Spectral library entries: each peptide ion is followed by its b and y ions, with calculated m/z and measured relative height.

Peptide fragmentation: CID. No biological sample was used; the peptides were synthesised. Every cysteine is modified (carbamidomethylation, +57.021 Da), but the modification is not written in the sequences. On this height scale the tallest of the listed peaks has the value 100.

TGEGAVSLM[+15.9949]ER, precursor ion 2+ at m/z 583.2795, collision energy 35
1007.483 : 2 <y9>
991.440 : 3 <b10>
878.440 : 24 <y8>
862.398 : 2 <b9>
821.419 : 9 <y7>
750.381 : 64 <y6>
715.362 : 4 <b8>
651.313 : 100 <y5>
602.278 : 2 <b7>
564.281 : 21 <y4>
532.756 : 3 <y10^2>
515.246 : 27 <b6>
504.245 : 9 <y9^2>
451.197 : 15 <y3>
416.178 : 14 <b5>
345.140 : 3 <b4>
304.162 : 5 <y2>
288.119 : 7 <b3>
175.119 : 2 <y1>

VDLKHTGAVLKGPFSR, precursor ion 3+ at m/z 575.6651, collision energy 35
1034.599 : 12 <b10>
1031.600 : 2 <y10>
921.515 : 9 <b9>
903.541 : 3 <y8>
822.447 : 5 <b8>
813.460 : 5 <y15^2>
804.473 : 11 <y7>
775.938 : 3 <b15^2>
755.946 : 14 <y14^2>
732.422 : 6 <b14^2>
699.404 : 19 <y13^2>
694.388 : 3 <b6>
691.389 : 22 <y6>
635.357 : 100 <y12^2>
610.362 : 9 <b12^2>
566.827 : 16 <y11^2>
563.294 : 66 <y5>
517.803 : 9 <b10^2>
516.303 : 6 <y10^2>
506.272 : 19 <y4>
487.793 : 2 <y9^2>
461.261 : 11 <b9^2>
456.282 : 3 <b4>
452.274 : 5 <y8^2>
411.727 : 5 <b8^2>
402.740 : 5 <y7^2>
346.198 : 6 <y6^2>
328.187 : 3 <b3>
282.150 : 2 <y5^2>
215.103 : 2 <b2>

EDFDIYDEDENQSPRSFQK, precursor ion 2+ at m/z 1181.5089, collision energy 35
1855.846 : 2 <y15>
1853.746 : 2 <b15>
1742.762 : 14 <y14>
1600.592 : 3 <b13>
1579.698 : 19 <y13>
1513.560 : 4 <b12>
1464.671 : 37 <y12>
1385.502 : 2 <b11>
1335.629 : 19 <y11>
1271.459 : 3 <b10>
1220.602 : 45 <y10>
1142.416 : 10 <b9>
1116.988 : 11 <y18^2>
1108.456 : 5 <b18^2>
1091.559 : 26 <y9>
1059.474 : 100 <y17^2>
1044.427 : 1 <b17^2>
1027.389 : 5 <b8>
985.940 : 10 <y16^2>
977.516 : 13 <y8>
928.427 : 83 <y15^2>
898.346 : 9 <b7>
871.884 : 19 <y14^2>
849.458 : 33 <y7>
790.353 : 6 <y13^2>
783.320 : 7 <b6>
762.426 : 37 <y6>
732.839 : 12 <y12^2>
668.318 : 3 <y11^2>
665.373 : 2 <y5>
620.256 : 9 <b5>
610.805 : 4 <y10^2>
509.272 : 4 <y4>
507.172 : 6 <b4>
422.240 : 1 <y3>
392.145 : 1 <b3>

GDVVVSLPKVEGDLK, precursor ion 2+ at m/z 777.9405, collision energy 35
1408.768 : 7 <b14>
1295.684 : 51 <b13>
1283.757 : 4 <y12>
1184.688 : 38 <y11>
1123.636 : 11 <b11>
1085.620 : 78 <y10>
998.588 : 23 <y9>
994.593 : 5 <b10>
885.504 : 100 <y8>
788.451 : 2 <y7>
749.430 : 2 <y14^2>
691.916 : 33 <y13^2>
670.377 : 6 <b7>
660.356 : 5 <y6>
642.382 : 22 <y12^2>
592.848 : 22 <y11^2>
561.288 : 6 <y5>
557.293 : 5 <b6>
543.314 : 7 <y10^2>
499.798 : 1 <y9^2>
470.261 : 7 <b5>
443.256 : 3 <y8^2>
432.245 : 6 <y4>
371.193 : 14 <b4>
272.124 : 10 <b3>
260.197 : 16 <y2>

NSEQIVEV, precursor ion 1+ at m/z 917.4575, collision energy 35
800.378 : 94 <b7>
716.383 : 2 <y6>
671.336 : 100 <b6>
587.340 : 5 <y5>
572.267 : 51 <b5>
459.281 : 13 <y4>
331.125 : 3 <b3>

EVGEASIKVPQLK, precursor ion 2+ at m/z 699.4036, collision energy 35
1268.757 : 2 <y12>
1251.694 : 12 <b12>
1169.689 : 14 <y11>
1138.610 : 8 <b11>
1112.667 : 4 <y10>
1010.552 : 3 <b10>
983.625 : 36 <y9>
913.499 : 76 <b9>
912.588 : 41 <y8>
825.556 : 18 <y7>
814.430 : 17 <b8>
712.472 : 35 <y6>
686.336 : 7 <b7>
634.882 : 28 <y12^2>
626.351 : 5 <b12^2>
585.348 : 76 <y11^2>
584.377 : 39 <y5>
573.251 : 3 <b6>
569.809 : 5 <b11^2>
556.837 : 6 <y10^2>
505.779 : 1 <b10^2>
492.316 : 14 <y9^2>
486.219 : 18 <b5>
485.308 : 100 <y4>
457.253 : 2 <b9^2>
456.797 : 3 <y8^2>
415.182 : 3 <b4>
388.255 : 2 <y3>
286.140 : 1 <b3>
260.197 : 5 <y2>
229.118 : 2 <b2>

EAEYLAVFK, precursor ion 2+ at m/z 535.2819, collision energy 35
869.477 : 9 <y7>
776.383 : 2 <b7>
740.434 : 32 <y6>
677.314 : 1 <b6>
606.277 : 2 <b5>
577.371 : 62 <y5>
464.287 : 100 <y4>
435.242 : 5 <y7^2>
393.250 : 39 <y3>
370.721 : 2 <y6^2>
330.130 : 2 <b3>
294.181 : 48 <y2>
201.087 : 2 <b2>

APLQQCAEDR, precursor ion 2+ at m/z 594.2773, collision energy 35
1019.457 : 36 <y8>
1013.436 : 26 <b9>
906.373 : 52 <y7>
898.409 : 10 <b8>
778.315 : 73 <y6>
769.366 : 5 <b7>
698.329 : 6 <b6>
650.256 : 59 <y5>
558.759 : 100 <y9^2>
538.298 : 15 <b5>
510.232 : 28 <y8^2>
490.226 : 26 <y4>
453.690 : 8 <y7^2>
419.188 : 15 <y3>
410.240 : 19 <b4>
389.661 : 2 <y6^2>
325.632 : 1 <y5^2>
290.146 : 19 <y2>
282.181 : 9 <b3>
175.119 : 8 <y1>
169.097 : 2 <b2>